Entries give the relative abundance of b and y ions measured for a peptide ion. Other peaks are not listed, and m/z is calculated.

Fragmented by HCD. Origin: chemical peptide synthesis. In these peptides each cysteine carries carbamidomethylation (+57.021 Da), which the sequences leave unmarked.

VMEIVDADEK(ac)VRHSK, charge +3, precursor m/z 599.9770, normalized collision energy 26
'147.113': 2 "y1"
'231.116': 18 "b2"
'360.159': 11 "b3"
'463.264': 2 "y7²⁺"
'473.243': 3 "b4"
'520.778': 2 "y8²⁺"
'527.305': 3 "y4"
'556.296': 7 "y9²⁺"
'572.311': 2 "b5"
'613.810': 17 "y10²⁺"
'663.344': 35 "y11²⁺"
'719.886': 32 "y12²⁺"
'784.407': 100 "y13²⁺"
'849.928': 27 "y14²⁺"
'925.521': 2 "y7"
'1226.612': 2 "y10"

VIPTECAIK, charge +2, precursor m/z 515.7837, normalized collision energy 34
'147.113': 12 "y1"
'213.160': 18 "b2"
'260.197': 4 "y2"
'331.234': 4 "y3"
'409.707': 100 "y7²⁺"
'491.265': 13 "y4"
'620.307': 20 "y5"
'721.355': 43 "y6"
'818.408': 79 "y7"

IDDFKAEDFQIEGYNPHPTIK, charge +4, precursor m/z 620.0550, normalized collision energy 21
'147.113': 10 "y1"
'229.118': 23 "b2"
'344.145': 5 "b3"
'423.559': 13 "y11³⁺"
'458.297': 15 "y4"
'466.245': 8 "y12³⁺"
'467.711': 3 "b8²⁺"
'485.261': 7 "y8²⁺"
'513.772': 40 "y9²⁺"
'515.268': 8 "y13³⁺"
'541.245': 10 "b9²⁺"
'578.293': 100 "y10²⁺"
'605.275': 57 "b10²⁺"
'634.835': 97 "y11²⁺"
'661.817': 13 "b11²⁺"
'663.002': 5 "y17³⁺"
'690.346': 13 "b6"
'692.409': 12 "y6"
'698.865': 18 "y12²⁺"
'712.025': 3 "y18³⁺"
'726.338': 10 "b12²⁺"
'750.367': 43 "y19³⁺"
'788.710': 33 "y20³⁺"
'829.912': 8 "y14²⁺"
'894.434': 3 "y15²⁺"
'934.415': 10 "b8"
'1026.537': 5 "y9"
'1081.484': 12 "b9"
'1209.542': 18 "b10"

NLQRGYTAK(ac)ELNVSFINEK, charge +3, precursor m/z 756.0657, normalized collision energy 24
'147.113': 6 "y1"
'228.134': 13 "b2"
'276.155': 5 "y2"
'390.198': 23 "y3"
'503.282': 12 "y4"
'512.294': 3 "b4"
'532.293': 4 "y9²⁺"
'537.788': 36 "b9²⁺"
'602.309': 62 "b10²⁺"
'650.351': 26 "y5"
'658.852': 17 "b11²⁺"
'681.867': 5 "y11²⁺"
'715.873': 6 "b12²⁺"
'732.379': 16 "b6"
'737.383': 100 "y6"
'765.407': 70 "b13²⁺"
'833.426': 19 "b7"
'836.451': 41 "y7"
'904.464': 32 "b8"
'950.494': 64 "y8"
'1020.031': 15 "y17²⁺"
'1063.578': 32 "y9"
'1074.569': 21 "b9"
'1076.573': 4 "y18²⁺"
'1192.621': 32 "y10"
'1203.612': 34 "b10"
'1316.696': 9 "b11"
'1362.726': 4 "y11"

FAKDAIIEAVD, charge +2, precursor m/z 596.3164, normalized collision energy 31
'134.045': 13 "y1"
'219.113': 13 "b2"
'233.113': 79 "y2"
'304.150': 10 "y3"
'323.682': 3 "b6²⁺"
'347.208': 5 "b3"
'380.224': 21 "b7²⁺"
'433.193': 7 "y4"
'444.745': 78 "b8²⁺"
'462.235': 12 "b4"
'480.263': 13 "b9²⁺"
'533.272': 22 "b5"
'646.356': 100 "b6"
'759.440': 53 "b7"
'888.483': 58 "b8"
'959.520': 86 "b9"
'973.520': 2 "y9"

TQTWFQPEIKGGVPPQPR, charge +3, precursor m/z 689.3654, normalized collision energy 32
'175.119': 15 "y1"
'230.114': 80 "b2"
'272.172': 9 "y2"
'297.672': 14 "y5²⁺"
'331.161': 21 "b3"
'468.275': 21 "y9²⁺"
'497.283': 11 "y4"
'517.241': 4 "b4"
'524.817': 10 "y10²⁺"
'589.338': 2 "y11²⁺"
'594.336': 100 "y5"
'637.864': 73 "y12²⁺"
'701.894': 6 "y13²⁺"
'750.426': 13 "y7"
'775.428': 35 "y14²⁺"
'807.447': 78 "y8"
'868.468': 30 "y15²⁺"
'918.991': 53 "y16²⁺"
'935.542': 30 "y9"
'946.489': 2 "b17²⁺"
'1048.626': 10 "y10"
'1177.669': 5 "y11"
'1274.722': 65 "y12"
'1402.780': 6 "y13"
'1549.849': 4 "y14"

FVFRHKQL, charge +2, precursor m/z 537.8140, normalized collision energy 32
'132.102': 7 "y1"
'247.144': 16 "b2"
'260.160': 14 "y2"
'388.255': 10 "y3"
'408.237': 52 "b6²⁺"
'414.746': 12 "y6²⁺"
'464.280': 16 "y7²⁺"
'472.267': 100 "b7²⁺"
'525.314': 7 "y4"
'550.314': 25 "b4"
'681.415': 8 "y5"
'687.373': 28 "b5"
'815.468': 67 "b6"
'828.484': 74 "y6"
'927.552': 11 "y7"

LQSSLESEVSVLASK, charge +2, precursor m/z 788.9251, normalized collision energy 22
'147.113': 5 "y1"
'234.145': 14 "y2"
'242.150': 76 "b2"
'305.182': 14 "y3"
'329.182': 19 "b3"
'416.214': 5 "b4"
'418.266': 24 "y4"
'529.298': 10 "b5"
'604.366': 19 "y6"
'658.341': 14 "b6"
'703.435': 10 "y7"
'732.383': 14 "y14²⁺"
'832.477': 10 "y8"
'919.509': 38 "y9"
'973.484': 10 "b9"
'1048.552': 43 "y10"
'1161.636': 19 "y11"
'1248.668': 19 "y12"
'1272.668': 5 "b12"
'1335.700': 100 "y13"

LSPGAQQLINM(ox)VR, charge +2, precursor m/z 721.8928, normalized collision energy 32
'175.119': 6 "y1"
'201.123': 3 "b2"
'274.187': 3 "y2"
'421.223': 2 "y3"
'535.266': 14 "y4"
'621.835': 100 "y11²⁺"
'648.350': 16 "y5"
'665.351': 6 "y12²⁺"
'682.352': 1 "b7"
'761.434': 14 "y6"
'889.492': 14 "y7"
'1017.551': 8 "y8"
'1088.588': 3 "y9"
'1145.609': 7 "y10"
'1242.662': 4 "y11"

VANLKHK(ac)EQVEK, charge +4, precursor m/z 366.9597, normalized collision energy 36
'147.113': 100 "y1"
'171.113': 15 "b2"
'276.155': 54 "y2"
'285.156': 7 "b3"
'375.224': 25 "y3"
'432.242': 17 "y10³⁺"
'470.248': 62 "y7²⁺"
'481.775': 2 "b8²⁺"
'503.282': 18 "y4"
'534.296': 41 "y8²⁺"
'590.838': 18 "y9²⁺"
'632.325': 32 "y5"
'663.394': 8 "b6"
'802.430': 44 "y6"
'939.489': 43 "y7"
'1067.584': 3 "y8"

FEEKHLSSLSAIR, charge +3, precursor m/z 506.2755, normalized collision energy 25
'175.119': 25 "y1"
'277.118': 38 "b2"
'288.203': 19 "y2"
'336.161': 12 "b5²⁺"
'359.240': 19 "y3"
'392.703': 31 "b6²⁺"
'436.219': 44 "b7²⁺"
'446.272': 100 "y4"
'479.735': 25 "b8²⁺"
'492.285': 31 "y9²⁺"
'536.277': 31 "b9²⁺"
'556.333': 19 "y10²⁺"
'559.356': 31 "y5"
'579.793': 6 "b10²⁺"
'615.312': 6 "b11²⁺"
'620.854': 100 "y11²⁺"
'646.388': 62 "y6"
'671.315': 25 "b5"
'685.375': 56 "y12²⁺"
'733.420': 62 "y7"
'846.504': 6 "y8"

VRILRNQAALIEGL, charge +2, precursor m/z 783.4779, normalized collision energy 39
'132.102': 30 "y1"
'189.123': 24 "y2"
'256.177': 20 "b2"
'318.166': 10 "y3"
'369.261': 6 "b3"
'440.777': 15 "b7²⁺"
'476.296': 27 "b8²⁺"
'511.815': 90 "b9²⁺"
'568.357': 100 "b10²⁺"
'624.899': 33 "b11²⁺"
'638.446': 6 "b5"
'689.420': 58 "b12²⁺"
'717.931': 13 "b13²⁺"
'733.944': 6 "y13²⁺"
'752.489': 6 "b6"
'880.548': 6 "b7"
'951.585': 1 "b8"
'1022.622': 7 "b9"
'1084.611': 5 "y10"
'1135.706': 6 "b10"
'1197.695': 8 "y11"
'1310.779': 17 "y12"

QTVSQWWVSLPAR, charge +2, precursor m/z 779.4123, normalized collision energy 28
'175.119': 10 "y1"
'230.114': 23 "b2"
'329.182': 12 "b3"
'343.209': 95 "y3"
'416.214': 10 "b4"
'456.293': 24 "y4"
'507.780': 1 "y8²⁺"
'543.325': 86 "y5"
'642.393': 68 "y6"
'715.383': 1 "y12²⁺"
'730.352': 7 "b6"
'828.473': 100 "y7"
'916.431': 6 "b7"
'1014.552': 66 "y8"
'1142.611': 19 "y9"
'1229.643': 51 "y10"
'1328.711': 23 "y11"

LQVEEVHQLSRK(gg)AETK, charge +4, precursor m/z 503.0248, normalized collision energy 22
'242.150': 18 "b2"
'248.160': 4 "y2"
'341.218': 2 "b3"
'470.261': 2 "b4"
'470.932': 4 "y11³⁺"
'513.946': 2 "y12³⁺"
'556.960': 11 "y13³⁺"
'587.831': 2 "y9²⁺"
'587.980': 4 "b14³⁺"
'589.983': 100 "y14³⁺"
'632.669': 11 "y15³⁺"
'656.360': 3 "y10²⁺"
'705.894': 1 "y11²⁺"
'770.416': 4 "y12²⁺"
'834.937': 3 "y13²⁺"
'835.431': 2 "b7"